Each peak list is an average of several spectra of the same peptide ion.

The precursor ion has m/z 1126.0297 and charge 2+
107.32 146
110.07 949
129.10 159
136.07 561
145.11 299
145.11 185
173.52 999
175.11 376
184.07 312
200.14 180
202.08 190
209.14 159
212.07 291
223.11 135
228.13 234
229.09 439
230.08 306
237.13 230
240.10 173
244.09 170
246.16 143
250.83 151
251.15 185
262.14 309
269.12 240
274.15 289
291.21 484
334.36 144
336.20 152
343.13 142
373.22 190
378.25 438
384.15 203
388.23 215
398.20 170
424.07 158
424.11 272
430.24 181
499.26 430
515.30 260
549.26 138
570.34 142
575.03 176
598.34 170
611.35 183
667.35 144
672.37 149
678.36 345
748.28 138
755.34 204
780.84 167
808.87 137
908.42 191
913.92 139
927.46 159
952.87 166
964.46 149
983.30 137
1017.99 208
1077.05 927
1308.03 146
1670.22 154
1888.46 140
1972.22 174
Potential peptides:
- (itraq4)-EVGS(ph)VSYANIVDDYHSK(itraq4) [75%]
- (itraq4)-EVGSVS(ph)YANIVDDYHSK(itraq4) [20%]
The fragments leave the site open.
Matched peaks under the best match: {"immonium H": 110.07, "immonium Y": 136.07, "intact tag": 145.11, "a(1)": 246.16, "b(1)": 274.15, "y(1)": 291.21, "b(2)": 373.22, "y(2)": 378.25, "b(3)": 430.24, "b(4)-H3PO4": 499.26, "y(3)": 515.30, "b(5)-H3PO4": 598.34, "y(4)": 678.36, "y(6)": 908.42, "p-H3PO4++": 1077.05}

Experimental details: Biological source: Plasmodium falciparum. MS/MS fragmentation: HCD.